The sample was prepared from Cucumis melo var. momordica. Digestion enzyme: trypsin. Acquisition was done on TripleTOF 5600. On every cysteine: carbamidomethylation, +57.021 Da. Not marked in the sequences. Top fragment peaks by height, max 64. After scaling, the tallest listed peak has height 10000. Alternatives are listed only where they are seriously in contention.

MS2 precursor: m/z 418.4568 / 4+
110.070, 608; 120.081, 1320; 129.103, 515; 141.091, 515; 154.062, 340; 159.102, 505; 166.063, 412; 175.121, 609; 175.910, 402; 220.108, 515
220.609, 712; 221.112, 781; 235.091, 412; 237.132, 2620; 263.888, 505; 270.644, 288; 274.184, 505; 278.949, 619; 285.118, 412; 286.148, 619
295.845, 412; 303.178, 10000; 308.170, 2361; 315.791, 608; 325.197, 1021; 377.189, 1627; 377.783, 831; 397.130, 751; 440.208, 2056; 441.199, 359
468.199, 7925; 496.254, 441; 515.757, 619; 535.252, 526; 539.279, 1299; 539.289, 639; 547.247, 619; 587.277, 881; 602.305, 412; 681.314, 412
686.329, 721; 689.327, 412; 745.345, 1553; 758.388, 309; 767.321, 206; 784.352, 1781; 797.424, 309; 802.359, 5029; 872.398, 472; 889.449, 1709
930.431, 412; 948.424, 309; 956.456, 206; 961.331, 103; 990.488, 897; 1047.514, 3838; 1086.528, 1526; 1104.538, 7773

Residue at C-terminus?
Arginine, written R.

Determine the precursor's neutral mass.
In daltons, 1669.798, from (m/z − 1.00728) × 4.

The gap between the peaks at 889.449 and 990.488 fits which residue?
With a residue mass of 101.048, threonine (T) matches the gap of 101.039.

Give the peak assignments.
175.121 = y1 +R, 303.178 = y2 +Q, 547.247 = y4 +ED, 889.449 = y7 +SVR, 990.488 = y8 +T, 1047.514 = y9 +G, 1104.538 = y10 +G, 602.305 = y11^2 +V, 237.132 = b2 +VH, 308.170 = b3 +A, 468.199 = b4 +C, 681.314 = b7 +VGG, 286.148 = y2-NH3, 686.329 = y5-NH3, 515.757 = y9-NH3^2, 1086.528 = y10-H2O, 440.208 = a4, 110.070 = H immonium

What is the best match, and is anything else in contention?
VHACVGGTSVREDQR, probability 99%

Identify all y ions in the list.
y1, y2, y4, y7, y8, y9, y10 and y11.

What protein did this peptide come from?
RNA helicase (E5676_scaffold347G001030, A0A5D3BWN0), residues 228 to 242.

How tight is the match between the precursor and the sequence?
Error in ppm: +1.6 (calculated m/z 418.4561).